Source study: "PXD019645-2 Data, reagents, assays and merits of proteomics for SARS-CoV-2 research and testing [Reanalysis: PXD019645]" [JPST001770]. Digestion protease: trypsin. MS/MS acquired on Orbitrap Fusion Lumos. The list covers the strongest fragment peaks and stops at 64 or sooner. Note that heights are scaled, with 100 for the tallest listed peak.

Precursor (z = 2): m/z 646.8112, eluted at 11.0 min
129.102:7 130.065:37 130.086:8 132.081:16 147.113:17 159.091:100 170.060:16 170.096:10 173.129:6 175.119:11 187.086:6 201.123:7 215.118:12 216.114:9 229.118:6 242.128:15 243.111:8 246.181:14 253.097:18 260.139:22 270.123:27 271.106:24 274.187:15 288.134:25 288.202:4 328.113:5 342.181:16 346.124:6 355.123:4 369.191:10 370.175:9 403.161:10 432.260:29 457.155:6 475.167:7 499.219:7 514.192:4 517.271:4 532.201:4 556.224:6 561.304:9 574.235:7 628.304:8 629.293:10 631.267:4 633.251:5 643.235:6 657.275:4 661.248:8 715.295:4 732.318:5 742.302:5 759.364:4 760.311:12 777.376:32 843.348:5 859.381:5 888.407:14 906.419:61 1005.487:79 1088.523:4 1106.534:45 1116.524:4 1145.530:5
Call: WTVEESEWVK (0.99)
Modified residues: none; Formula: C60H85N13O19; Calculated monoisotopic mass: 1291.6085 Da; Intensity explained: 62%; Bond coverage: 8 of 9; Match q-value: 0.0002; Measured neutral mass: 1291.608 Da
Fragment assignments:
129.10  y1-H2O
130.09  y1-NH3
147.11  y1
159.09  W immonium
173.13  internal TV-CO
201.12  internal TV
229.12  internal VE
246.18  y2
260.14  a2
270.12  b2-H2O
288.13  b2
328.11  internal EES-H2O
346.12  internal EES
369.19  b3-H2O
403.16  internal SEW
432.26  y3
475.17  internal EESE
532.20  internal ESEW
561.30  y4
732.32  b6
759.36  y6-H2O
777.38  y6
843.35  b7-H2O
888.41  y7-H2O
906.42  y7
1005.49  y8
1088.52  y9-H2O
1106.53  y9